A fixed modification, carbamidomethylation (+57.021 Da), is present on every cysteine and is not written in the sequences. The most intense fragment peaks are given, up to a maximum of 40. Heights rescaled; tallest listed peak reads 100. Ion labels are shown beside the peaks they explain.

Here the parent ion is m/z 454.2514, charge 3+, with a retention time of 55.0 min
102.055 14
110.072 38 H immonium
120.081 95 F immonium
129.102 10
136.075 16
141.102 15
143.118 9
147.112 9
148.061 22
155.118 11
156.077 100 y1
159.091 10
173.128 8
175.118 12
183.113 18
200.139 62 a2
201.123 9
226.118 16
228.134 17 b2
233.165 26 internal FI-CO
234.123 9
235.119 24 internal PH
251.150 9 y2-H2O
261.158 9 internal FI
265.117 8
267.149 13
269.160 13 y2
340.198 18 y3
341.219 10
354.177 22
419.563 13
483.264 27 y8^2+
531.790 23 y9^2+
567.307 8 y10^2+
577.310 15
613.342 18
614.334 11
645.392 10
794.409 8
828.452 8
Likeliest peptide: NLAPHLDFIALH
Reliability: high
Lower-ranked matches: -
Calculated monoisotopic mass: 1359.7299 Da
Matched intensity: 59%
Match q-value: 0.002
Protein's organism: Psylliodes chrysocephalus
Precursor neutral mass: 1359.732 Da

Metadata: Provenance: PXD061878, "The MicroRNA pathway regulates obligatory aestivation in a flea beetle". Source organism: Psylliodes chrysocephalus. Experimental condition: material: whole body, adult females (pool of 4). The digestion used trypsin. Instrument = Q Exactive; fragmentation = HCD.